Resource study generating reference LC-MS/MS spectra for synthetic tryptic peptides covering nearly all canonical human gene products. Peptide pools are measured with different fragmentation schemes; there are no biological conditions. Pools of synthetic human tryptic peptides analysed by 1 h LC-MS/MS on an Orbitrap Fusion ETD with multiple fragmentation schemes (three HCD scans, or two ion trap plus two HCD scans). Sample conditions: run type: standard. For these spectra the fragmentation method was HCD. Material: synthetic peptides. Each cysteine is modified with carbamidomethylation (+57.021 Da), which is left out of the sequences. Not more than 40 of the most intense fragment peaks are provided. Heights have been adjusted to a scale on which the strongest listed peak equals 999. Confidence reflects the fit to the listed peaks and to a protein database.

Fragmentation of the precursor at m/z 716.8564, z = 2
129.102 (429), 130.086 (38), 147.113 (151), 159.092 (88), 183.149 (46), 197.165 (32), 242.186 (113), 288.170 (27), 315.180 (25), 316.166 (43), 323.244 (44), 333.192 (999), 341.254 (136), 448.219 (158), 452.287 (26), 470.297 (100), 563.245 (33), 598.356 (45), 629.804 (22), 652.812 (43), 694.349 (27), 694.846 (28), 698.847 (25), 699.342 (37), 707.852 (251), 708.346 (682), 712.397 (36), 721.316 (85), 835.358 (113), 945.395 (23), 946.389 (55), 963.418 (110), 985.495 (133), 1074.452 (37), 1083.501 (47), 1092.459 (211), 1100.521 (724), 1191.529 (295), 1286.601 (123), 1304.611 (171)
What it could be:
#1 KLVEQNGTDDWK | 99%
Mass error: -0.8 ppm
Intensity explained: 95%
Bonds covered: 10 of 11
Fragment ions: 129.102: y1-H2O, 130.086: y1-NH3, 147.113: y1, 159.092: Imm-W, 242.186: b2, 315.180: y2-H2O, 316.166: y2-NH3, 323.244: b3-H2O, 333.192: y2, 341.254: b3, 448.219: y3, 452.287: b4-H2O, 470.297: b4, 563.245: y4, 598.356: b5, 652.812: y11++, 707.852: p-H2O++, 708.346: p-NH3++, 712.397: b6, 721.316: y6, 835.358: y7, 946.389: y8-NH3, 963.418: y8, 985.495: b9, 1074.452: y9-H2O, 1083.501: b10-NH3, 1092.459: y9, 1100.521: b10, 1191.529: y10, 1286.601: b11, 1304.611: y11